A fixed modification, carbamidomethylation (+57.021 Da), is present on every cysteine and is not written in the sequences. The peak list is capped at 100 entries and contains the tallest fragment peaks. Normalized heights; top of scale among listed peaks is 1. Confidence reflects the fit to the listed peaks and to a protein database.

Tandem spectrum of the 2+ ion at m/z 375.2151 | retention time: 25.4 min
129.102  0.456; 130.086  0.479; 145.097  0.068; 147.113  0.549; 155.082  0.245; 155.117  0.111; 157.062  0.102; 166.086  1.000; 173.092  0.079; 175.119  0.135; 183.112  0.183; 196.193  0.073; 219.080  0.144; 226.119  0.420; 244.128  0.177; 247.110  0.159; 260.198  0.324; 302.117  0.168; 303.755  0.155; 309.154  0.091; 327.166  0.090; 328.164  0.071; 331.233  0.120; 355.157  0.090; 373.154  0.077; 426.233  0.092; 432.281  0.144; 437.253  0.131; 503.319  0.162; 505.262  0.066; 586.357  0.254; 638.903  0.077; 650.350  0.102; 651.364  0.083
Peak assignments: 129.102 [y1-H2O], 130.086 [y1-NH3], 147.113 [y1], 183.112 [b2-CH4SO], 226.119 [ATA-H2O internal], 244.128 [ATA internal], 247.110 [b2], 260.198 [y2], 331.233 [y3], 426.233 [b5-CH4SO], 432.281 [y4], 503.319 [y5], 586.357 [y6-CH4SO], 650.350 [y6]
Potential peptides: {"VM(ox)ATALK": "high"}
Molecular formula: C32H60N8O10S; Precursor mass error: +0.4 ppm; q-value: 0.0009; Protein match: ATP synthase subunit O, mitochondrial (ATPsynO, Q24439); Location: 83-89

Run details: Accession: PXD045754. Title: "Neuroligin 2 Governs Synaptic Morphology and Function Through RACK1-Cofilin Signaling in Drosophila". Species of origin: Drosophila melanogaster. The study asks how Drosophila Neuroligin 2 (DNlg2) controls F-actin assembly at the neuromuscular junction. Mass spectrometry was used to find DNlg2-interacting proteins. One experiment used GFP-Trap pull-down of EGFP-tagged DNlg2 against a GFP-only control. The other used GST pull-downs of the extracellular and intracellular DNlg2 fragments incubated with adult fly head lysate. The sample: extract: affinity pull-down. Cleaved with trypsin. Fragment spectra were generated by HCD and measured on Q Exactive.